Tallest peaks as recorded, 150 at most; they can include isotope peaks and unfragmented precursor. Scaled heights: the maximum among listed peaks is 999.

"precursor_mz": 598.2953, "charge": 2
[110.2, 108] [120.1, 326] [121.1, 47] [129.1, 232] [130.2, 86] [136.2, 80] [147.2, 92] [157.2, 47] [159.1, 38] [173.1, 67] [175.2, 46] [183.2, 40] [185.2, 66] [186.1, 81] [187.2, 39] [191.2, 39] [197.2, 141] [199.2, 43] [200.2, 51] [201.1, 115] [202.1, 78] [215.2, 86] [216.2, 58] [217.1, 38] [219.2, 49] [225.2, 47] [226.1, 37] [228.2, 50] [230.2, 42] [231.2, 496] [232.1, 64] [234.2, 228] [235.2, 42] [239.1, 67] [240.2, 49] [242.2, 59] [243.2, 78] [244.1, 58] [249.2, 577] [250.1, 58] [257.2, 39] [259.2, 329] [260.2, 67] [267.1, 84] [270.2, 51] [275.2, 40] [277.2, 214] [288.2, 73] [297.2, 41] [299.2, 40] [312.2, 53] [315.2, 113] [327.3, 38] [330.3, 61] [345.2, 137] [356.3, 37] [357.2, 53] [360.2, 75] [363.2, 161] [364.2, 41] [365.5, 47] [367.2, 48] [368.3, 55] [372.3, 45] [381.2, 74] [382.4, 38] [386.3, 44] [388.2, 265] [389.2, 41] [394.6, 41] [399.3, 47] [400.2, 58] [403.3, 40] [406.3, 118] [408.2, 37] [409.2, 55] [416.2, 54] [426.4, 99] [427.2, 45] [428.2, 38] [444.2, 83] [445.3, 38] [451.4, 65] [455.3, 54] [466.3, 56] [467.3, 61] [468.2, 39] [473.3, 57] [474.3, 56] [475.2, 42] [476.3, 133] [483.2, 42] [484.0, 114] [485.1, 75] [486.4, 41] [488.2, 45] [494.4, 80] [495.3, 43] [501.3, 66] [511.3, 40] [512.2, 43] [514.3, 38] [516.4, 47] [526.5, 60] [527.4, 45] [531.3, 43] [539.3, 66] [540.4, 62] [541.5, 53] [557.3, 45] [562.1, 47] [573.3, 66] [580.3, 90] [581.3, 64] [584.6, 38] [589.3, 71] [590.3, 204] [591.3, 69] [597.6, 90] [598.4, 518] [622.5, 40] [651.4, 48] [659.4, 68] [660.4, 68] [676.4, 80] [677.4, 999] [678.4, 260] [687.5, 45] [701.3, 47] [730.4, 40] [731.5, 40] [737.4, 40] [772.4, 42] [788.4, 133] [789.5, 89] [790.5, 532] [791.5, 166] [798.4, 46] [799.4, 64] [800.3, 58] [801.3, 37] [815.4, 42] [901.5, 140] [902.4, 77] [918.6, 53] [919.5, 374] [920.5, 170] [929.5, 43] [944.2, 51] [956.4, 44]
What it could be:
#1 EFEISNLQ(+0.98)SK (very high)
Modified residues: deamidation on Q8; Elemental formula: C52H82N12O20; Intensity explained: 44%; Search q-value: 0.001; Protein match: Myosin-2 (MYH2, Q9UKX2); Protein positions: 1090-1099; Taxon: Homo sapiens; Order not fixed by the main ion series: E1-F2
Peak annotations:
y1: 147.2
y2: 234.2
y3: 363.2
y4: 476.3
y5: 590.3
y6: 677.4
y7: 790.5
y8: 919.5
b2: 277.2
b3: 406.3
y1-H2O: 129.1
y3-H2O: 345.2
y5-NH3: 573.3
y6-H2O: 659.4
y6-NH3: 660.4
y7-H2O: 772.4
y8-H2O: 901.5
b2-H2O: 259.2
b3-H2O: 388.2
b4-H2O: 501.3
a2: 249.2
imm. F: 120.1
y3+i: 364.2
b3-H2O+i: 389.2
y5+i: 591.3
y6+i: 678.4
y7+i: 791.5
y8+i: 920.5

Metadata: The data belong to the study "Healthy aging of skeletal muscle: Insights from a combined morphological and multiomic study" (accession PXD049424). The sample was taken from Homo sapiens. Cryosections lysed in SDS buffer with sonication, reduced (TCEP), alkylated (IAA), S-Trap trypsin digestion; nano-LC C18 120 min gradient, DIA acquisition on Orbitrap with iRT standards; MaxQuant library-based LFQ. Peptides were generated by digestion with trypsin. Fragmentation by HCD; spectra measured on Orbitrap Fusion Lumos. The fragment scans are low resolution (about ±0.5 m/z).